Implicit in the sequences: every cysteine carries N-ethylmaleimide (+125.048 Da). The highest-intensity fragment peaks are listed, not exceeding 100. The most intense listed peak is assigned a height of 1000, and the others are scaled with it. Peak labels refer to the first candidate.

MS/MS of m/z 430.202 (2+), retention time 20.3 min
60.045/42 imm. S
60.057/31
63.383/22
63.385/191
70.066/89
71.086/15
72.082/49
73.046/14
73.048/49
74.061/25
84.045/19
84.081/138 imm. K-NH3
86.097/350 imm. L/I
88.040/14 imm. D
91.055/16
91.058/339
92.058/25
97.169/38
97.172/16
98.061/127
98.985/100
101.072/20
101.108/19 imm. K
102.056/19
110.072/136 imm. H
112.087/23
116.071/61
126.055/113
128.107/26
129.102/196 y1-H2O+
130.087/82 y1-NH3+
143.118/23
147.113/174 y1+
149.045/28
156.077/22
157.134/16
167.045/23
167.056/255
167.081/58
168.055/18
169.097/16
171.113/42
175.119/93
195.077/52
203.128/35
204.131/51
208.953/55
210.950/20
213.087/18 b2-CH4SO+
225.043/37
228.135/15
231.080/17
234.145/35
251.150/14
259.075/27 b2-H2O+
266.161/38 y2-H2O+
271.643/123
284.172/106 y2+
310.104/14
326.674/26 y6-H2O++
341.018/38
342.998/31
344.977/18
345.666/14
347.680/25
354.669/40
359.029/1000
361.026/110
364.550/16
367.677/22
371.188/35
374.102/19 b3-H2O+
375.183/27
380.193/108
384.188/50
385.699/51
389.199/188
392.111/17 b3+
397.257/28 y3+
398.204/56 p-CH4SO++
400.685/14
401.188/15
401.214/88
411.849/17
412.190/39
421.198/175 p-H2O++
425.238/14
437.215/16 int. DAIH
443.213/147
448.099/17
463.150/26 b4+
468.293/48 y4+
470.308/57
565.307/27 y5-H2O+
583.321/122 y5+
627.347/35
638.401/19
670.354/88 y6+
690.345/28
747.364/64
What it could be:
1) [Acetyl]-M[Oxidation]SDAIHK [0.75]

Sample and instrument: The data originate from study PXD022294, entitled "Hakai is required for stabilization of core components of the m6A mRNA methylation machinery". The sample derives from Drosophila melanogaster. Recorded for this sample: strain: S2R+; material: cells; genotype: control knockdown (lacZ dsRNA). Enzymatic digestion was performed using trypsin. Instrument and fragmentation method: Q Exactive Plus, HCD.